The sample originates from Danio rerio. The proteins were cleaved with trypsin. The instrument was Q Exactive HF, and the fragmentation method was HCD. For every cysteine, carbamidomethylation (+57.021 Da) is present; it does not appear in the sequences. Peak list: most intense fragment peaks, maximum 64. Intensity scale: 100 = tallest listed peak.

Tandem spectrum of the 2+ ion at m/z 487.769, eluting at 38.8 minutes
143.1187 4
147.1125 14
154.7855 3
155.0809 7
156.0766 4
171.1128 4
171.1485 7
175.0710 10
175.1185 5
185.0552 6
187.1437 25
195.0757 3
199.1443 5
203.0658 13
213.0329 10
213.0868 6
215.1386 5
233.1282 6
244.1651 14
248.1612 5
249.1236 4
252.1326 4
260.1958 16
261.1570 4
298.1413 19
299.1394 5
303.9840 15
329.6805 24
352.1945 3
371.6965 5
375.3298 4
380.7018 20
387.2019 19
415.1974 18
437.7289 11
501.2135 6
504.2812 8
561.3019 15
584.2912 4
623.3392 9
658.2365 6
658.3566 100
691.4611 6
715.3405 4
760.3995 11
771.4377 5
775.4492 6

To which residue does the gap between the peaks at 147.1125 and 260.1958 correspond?
The spacing of 113.0833 matches leucine or isoleucine (L/I), whose residue mass is 113.0841.

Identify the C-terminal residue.
Lysine, written K.

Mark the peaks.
{"y1": 147.1125, "a2": 187.1437, "b2": 215.1386, "y2": 260.1958, "b3": 352.1945, "y6-18(2+)": 371.6965, "y6(2+)": 380.7018, "y5": 623.3392, "b6": 715.3405, "y6": 760.3995}

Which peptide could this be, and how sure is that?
{"TLHSFELK": 0.90}

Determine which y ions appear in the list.
y1, y2, y5 and y6.

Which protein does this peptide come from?
Uncharacterized protein map1ab isoform X1 (map1ab, A0AC58IY35), residues 3121 to 3128.